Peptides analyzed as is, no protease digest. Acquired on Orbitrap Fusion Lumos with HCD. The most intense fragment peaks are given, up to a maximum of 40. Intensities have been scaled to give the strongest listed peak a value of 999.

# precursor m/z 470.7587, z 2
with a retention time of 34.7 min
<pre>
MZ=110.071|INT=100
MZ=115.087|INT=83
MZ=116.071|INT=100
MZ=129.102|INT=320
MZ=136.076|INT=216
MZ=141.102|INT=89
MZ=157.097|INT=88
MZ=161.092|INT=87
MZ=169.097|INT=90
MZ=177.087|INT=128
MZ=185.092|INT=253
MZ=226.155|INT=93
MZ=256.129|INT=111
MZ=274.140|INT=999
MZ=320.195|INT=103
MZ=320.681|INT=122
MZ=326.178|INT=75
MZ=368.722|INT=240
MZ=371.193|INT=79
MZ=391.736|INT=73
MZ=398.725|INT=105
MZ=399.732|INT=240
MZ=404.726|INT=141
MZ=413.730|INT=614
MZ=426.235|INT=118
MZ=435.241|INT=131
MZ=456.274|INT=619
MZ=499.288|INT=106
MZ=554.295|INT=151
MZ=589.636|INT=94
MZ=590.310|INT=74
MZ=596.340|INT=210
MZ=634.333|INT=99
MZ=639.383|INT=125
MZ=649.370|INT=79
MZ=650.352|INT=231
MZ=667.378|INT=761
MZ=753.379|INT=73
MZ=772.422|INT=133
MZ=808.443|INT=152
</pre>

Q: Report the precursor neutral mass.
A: 939.503 Da, i.e. (m/z − 1.00728) × 2.

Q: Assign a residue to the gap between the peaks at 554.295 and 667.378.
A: A residue mass of 113.084, that of leucine or isoleucine (L/I), matches the observed gap of 113.083.

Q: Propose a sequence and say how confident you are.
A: APKQELPSA, near certain, 99%

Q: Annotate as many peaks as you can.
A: y2 177.087 | y3 274.140 | y7 772.422 | y8++ 435.241 | b2 169.097 | b5 554.295 | b6 667.378 | b8++ 426.235 | y3-H2O 256.129 | b6-H2O 649.370 | b6-NH3 650.352 | a2 141.102 | a6 639.383 | int QEL 371.193 | int KQEL 499.288 | int PKQEL 596.340

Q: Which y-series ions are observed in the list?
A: y2, y3, y7 and y8.

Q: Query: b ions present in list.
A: b2, b5, b6 and b8.

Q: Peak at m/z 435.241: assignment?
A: Ion: y8++. m/z: 435.241. Corresponds to the last 8 residues (PKQELPSA), charge 2+.